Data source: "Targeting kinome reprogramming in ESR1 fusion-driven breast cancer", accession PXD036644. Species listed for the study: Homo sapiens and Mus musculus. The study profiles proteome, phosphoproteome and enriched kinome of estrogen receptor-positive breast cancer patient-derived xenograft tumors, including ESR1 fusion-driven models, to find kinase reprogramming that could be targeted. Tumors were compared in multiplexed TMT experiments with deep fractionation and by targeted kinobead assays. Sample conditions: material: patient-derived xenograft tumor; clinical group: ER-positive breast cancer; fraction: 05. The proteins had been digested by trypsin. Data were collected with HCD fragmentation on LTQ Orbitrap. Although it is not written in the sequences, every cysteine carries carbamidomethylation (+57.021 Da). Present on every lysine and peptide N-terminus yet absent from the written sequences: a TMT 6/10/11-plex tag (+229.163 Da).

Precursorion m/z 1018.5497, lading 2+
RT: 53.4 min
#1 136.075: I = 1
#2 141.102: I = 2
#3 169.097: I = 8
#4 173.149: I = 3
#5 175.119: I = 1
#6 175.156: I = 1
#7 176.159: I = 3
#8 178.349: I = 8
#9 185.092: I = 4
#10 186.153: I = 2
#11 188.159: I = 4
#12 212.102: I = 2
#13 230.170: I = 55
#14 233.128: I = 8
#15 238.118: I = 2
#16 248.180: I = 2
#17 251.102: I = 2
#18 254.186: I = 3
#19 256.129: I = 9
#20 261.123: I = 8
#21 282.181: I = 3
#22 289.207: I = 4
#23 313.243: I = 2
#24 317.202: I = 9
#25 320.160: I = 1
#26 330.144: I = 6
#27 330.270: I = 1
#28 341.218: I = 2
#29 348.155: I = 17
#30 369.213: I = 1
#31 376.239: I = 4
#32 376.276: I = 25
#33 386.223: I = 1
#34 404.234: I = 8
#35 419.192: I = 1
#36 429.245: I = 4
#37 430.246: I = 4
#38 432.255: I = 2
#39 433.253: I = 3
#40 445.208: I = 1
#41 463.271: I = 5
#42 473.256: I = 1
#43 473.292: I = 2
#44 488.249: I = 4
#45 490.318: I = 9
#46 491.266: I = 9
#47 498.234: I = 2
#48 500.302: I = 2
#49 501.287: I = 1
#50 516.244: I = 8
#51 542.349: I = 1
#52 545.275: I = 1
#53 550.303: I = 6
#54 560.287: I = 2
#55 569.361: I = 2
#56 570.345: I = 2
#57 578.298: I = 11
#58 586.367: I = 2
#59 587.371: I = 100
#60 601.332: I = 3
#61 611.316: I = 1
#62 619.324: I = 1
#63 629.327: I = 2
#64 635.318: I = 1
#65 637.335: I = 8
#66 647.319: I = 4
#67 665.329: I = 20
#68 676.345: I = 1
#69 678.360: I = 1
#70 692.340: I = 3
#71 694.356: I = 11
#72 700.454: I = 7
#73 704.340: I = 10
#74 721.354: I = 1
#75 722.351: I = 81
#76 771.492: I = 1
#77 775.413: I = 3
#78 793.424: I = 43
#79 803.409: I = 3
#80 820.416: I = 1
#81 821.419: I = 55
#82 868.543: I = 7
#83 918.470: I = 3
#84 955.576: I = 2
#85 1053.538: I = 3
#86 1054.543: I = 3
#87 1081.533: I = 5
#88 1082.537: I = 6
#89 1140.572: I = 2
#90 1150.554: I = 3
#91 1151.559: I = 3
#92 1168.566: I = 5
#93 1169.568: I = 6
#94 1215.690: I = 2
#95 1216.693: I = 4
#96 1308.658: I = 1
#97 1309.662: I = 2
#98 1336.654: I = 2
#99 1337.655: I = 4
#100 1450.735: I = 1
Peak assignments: 376.276 (y1), 490.318 (y2), 587.371 (y3), 700.454 (y4), 771.492 (y5), 868.543 (y6), 955.576 (y7), 1215.690 (y9), 317.202 (b1), 404.234 (b2), 491.266 (b3), 578.298 (b4), 665.329 (b5), 722.351 (b6), 821.419 (b7), 918.470 (b8), 1081.533 (b9), 1168.566 (b10), 1336.654 (b12), 473.292 (y2-17), 569.361 (y3-18), 570.345 (y3-17), 386.223 (b2-18), 473.256 (b3-18), 560.287 (b4-18), 647.319 (b5-18), 704.340 (b6-18), 803.409 (b7-18), 1150.554 (b10-18), 289.207 (a1), 376.239 (a2), 463.271 (a3), 550.303 (a4), 637.335 (a5), 694.356 (a6), 793.424 (a7), 1053.538 (a9), 1140.572 (a10), 1308.658 (a12), 141.102 (int. PA-28), 169.097 (int. PA), 185.092 (int. SP), 212.102 (int. PN), 233.128 (int. PY-28), 238.118 (int. SPA-18), 251.102 (int. YS), 256.129 (int. SPA), 261.123 (int. PY), 282.181 (int. PAI), 330.144 (int. PYS-18), 348.155 (int. PYS), 369.213 (int. SPAI), 419.192 (int. YSPA), 445.208 (int. PYSP), 516.244 (int. PYSPA), 629.327 (int. PYSPAI), 136.075 (immonium Y), 230.170 (cleaved tag), 1054.543 (a9 isotope), 1082.537 (b9 isotope), 1151.559 (b10-18 isotope), 1169.568 (b10 isotope), 1337.655 (b12 isotope)
Leading candidate: SSSSSGVPYSPAIPNK (90%)
PTMs: only the fixed ones | Monoisotopic mass: 2035.0992 Da | Matched intensity: 89% | Backbone bonds with an ion: 15 of 15 | Stretches of unproven order: none